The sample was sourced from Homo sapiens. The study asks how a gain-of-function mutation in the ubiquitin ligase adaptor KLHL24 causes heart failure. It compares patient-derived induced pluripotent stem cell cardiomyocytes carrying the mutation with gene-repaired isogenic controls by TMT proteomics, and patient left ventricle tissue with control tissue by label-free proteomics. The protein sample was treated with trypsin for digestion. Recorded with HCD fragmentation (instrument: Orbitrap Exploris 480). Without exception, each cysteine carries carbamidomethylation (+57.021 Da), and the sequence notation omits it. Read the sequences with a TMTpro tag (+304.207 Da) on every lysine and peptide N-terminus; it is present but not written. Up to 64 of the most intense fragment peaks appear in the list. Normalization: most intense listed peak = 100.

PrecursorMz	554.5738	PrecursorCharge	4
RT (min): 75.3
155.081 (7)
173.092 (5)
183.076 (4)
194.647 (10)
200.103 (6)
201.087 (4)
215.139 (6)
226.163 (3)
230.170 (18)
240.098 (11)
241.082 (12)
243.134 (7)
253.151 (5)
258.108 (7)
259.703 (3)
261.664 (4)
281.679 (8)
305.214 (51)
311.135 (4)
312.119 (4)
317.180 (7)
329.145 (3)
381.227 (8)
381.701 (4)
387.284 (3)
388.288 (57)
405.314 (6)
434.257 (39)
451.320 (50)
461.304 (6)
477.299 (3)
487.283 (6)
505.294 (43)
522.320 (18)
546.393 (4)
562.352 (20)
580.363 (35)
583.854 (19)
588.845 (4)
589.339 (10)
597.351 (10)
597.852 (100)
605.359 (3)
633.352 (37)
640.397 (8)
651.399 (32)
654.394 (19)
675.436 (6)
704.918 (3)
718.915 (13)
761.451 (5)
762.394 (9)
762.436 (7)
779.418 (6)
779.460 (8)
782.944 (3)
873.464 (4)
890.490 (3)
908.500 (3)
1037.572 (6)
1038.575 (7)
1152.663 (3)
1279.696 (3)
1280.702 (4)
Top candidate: EAQEKLEQAEK - high
PTMs: only the fixed ones; Elemental formula: C78[13C]21H166N18[15N]6O31; Theoretical neutral mass: 2214.2677 Da; Mass error: -0.7 ppm; Matched intensity: 71%; Bonds covered: 10 of 10; From protein: Tropomyosin beta chain (TPM2, P07951); Species: Homo sapiens; Precursor neutral mass: 2214.266 Da
Fragment annotation: AE-28 internal 173.092; AE-18 internal 183.076; AQ internal 200.103; AE internal 201.087; LE-28 internal 215.139; y1^2+ 226.163; QE-18 internal 240.098; LE internal 243.134; QE internal 258.108; y2-18^2+ 281.679; whole tag 305.214; AQE-18 internal 311.135; AQE internal 329.145; y4-18^2+ 381.227; b1 434.257; y1 451.320; a2 477.299; b2-18 487.283; b2 505.294; KL internal 546.393; y2-18 562.352; y2 580.363; b5-18^2+ 588.845; b5-17^2+ 589.339; b5^2+ 597.852; a3 605.359; b3 633.352; y3 651.399; b6^2+ 654.394; EKL internal 675.436; b7^2+ 718.915; y4-18 761.451; b4 762.394; y4-17 762.436; y4 779.460; b8^2+ 782.944; y5-18 890.490; y5 908.500